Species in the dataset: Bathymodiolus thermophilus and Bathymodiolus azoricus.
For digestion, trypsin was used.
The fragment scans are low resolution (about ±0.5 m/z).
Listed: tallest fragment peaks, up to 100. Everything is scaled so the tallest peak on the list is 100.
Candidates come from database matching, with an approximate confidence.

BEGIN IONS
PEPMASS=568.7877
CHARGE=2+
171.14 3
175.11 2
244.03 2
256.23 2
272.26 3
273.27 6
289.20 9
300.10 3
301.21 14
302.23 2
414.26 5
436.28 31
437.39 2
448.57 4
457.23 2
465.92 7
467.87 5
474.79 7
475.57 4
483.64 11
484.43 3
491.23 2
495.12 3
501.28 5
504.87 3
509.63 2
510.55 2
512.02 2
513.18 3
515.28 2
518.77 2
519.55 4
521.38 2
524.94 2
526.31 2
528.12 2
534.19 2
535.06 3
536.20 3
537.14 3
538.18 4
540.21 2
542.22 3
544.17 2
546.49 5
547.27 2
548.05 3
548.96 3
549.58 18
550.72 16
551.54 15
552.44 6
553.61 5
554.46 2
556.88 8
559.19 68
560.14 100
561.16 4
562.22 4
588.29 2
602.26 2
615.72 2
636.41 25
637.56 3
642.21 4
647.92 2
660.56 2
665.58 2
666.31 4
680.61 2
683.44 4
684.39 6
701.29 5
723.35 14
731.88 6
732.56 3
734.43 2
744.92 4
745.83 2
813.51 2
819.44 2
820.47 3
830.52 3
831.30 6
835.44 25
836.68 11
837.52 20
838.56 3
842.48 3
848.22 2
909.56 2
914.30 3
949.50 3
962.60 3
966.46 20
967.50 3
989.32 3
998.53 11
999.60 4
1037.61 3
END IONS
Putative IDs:
  VAENSSLFNR [0.99]
Modified residues: none
Elemental formula: C48H77N15O17
Monoisotopic mass: 1135.5622 Da
Precursor mass error: -1.2 ppm
Matched intensity: 43%
Bonds covered: 9 of 9
Neutral mass: 1135.561 Da
Peaks accounted for: [(175.11, "y1+"), (289.20, "y2+"), (436.28, "y3+"), (636.41, "y5+"), (723.35, "y6+"), (837.52, "y7+"), (966.46, "y8+"), (483.64, "y8++"), (1037.61, "y9+"), (171.14, "b2+"), (300.10, "b3+"), (414.26, "b4+"), (501.28, "b5+"), (588.29, "b6+"), (701.29, "b7+"), (962.60, "b9+"), (819.44, "y7-H2O+"), (949.50, "y8-NH3+"), (683.44, "b7-H2O+"), (684.39, "b7-NH3+"), (830.52, "b8-H2O+"), (560.14, "precursor-H2O++"), (437.39, "y3+ isotope"), (637.56, "y5+ isotope"), (838.56, "y7+ isotope"), (967.50, "y8+ isotope")]